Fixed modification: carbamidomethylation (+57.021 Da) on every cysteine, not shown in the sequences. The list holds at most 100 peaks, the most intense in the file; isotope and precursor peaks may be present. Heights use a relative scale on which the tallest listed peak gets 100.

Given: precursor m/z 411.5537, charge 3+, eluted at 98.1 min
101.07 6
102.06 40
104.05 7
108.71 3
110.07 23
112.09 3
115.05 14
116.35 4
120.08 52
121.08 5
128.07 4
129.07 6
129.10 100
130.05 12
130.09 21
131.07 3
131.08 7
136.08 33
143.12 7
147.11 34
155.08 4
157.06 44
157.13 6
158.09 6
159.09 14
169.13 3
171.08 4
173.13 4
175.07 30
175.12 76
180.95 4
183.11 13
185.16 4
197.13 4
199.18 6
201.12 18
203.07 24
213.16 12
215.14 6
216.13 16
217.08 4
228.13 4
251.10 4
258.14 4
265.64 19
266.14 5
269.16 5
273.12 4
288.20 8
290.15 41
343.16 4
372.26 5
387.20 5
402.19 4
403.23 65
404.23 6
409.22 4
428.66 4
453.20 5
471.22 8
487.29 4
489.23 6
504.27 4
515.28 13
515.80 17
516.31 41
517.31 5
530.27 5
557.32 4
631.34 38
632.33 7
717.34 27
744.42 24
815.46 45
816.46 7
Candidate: SDSKALDLLDR - near certain
Modified residues: none
Chemical formula: C51H89N15O20
Matched intensity: 43%
Precursor neutral mass: 1231.639 Da
Stretches of unproven order: S1-D2, S3-K4
Peak assignments: y1 (175.12); y3 (403.23); y7 (815.46); y2 (290.15); y4 (516.31); y5 (631.34); a2 (175.07); b7 (717.34); b2 (203.07); y6 (744.42); y9^2 (515.80); int SK (216.13); b5-18 (471.22); y7+i (816.46); y3+i (404.23); y1-17 (158.09); b5 (489.23); y4+i (517.31); y2-17 (273.12); immonium R-17 (112.09)

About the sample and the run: Species of origin: Homo sapiens. The sample: material: colorectal tissue, microdissected cells (FFPE); clinical group: adenoma. The digesting enzyme was trypsin. For these spectra the fragmentation method was HCD.